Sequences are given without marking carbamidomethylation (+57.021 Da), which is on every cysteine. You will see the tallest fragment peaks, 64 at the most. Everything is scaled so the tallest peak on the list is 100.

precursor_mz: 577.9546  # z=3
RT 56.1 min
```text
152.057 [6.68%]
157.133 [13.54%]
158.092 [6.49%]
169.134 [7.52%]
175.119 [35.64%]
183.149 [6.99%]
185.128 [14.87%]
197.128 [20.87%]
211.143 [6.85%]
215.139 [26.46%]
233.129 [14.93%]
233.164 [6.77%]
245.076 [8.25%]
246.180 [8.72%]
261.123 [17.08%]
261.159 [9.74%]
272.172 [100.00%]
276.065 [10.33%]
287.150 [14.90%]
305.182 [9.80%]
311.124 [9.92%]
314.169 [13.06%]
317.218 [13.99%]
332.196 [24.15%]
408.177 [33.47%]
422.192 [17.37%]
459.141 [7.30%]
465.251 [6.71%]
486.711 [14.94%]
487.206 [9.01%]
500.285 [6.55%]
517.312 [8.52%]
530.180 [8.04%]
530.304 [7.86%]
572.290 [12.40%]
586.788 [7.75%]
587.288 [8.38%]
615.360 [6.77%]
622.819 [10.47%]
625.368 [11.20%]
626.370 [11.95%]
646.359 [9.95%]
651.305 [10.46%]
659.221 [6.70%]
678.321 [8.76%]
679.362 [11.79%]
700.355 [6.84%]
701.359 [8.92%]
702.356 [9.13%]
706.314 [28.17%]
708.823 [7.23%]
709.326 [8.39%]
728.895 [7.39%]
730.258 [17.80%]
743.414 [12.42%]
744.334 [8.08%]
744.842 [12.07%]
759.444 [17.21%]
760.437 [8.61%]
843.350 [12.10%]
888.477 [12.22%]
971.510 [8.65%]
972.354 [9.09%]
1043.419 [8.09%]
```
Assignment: DCVITVDQEGGRVQR [90%]
Mods: only the fixed ones
Precursor mass error: +2.9 ppm
Bond coverage: 7 of 14
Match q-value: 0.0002
From protein: beta-N-acetylhexosaminidase (SPO2502, Q5LQI8)
Location: 58-72
Organism: Ruegeria pomeroyi
Stretches of unproven order: D1-C2, V6-D7, Q8-G10, G11-Q14
Peaks accounted for: 158.092 -> y1-NH3, 175.119 -> y1, 276.065 -> b2, 465.251 -> y8++, 572.290 -> y10++, 615.360 -> y5, 622.819 -> y11++, 679.362 -> y12++, 728.895 -> y13++

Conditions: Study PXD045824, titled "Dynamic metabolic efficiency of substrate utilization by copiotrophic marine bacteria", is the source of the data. Species listed for the study: Alteromonas macleodii and Ruegeria pomeroyi DSS-3. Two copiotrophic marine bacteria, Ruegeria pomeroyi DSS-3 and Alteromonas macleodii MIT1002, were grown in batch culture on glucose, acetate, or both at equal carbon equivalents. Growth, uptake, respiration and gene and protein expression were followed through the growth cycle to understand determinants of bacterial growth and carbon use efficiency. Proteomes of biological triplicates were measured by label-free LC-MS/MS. The proteins had been digested by trypsin. MS instrument: Orbitrap Fusion.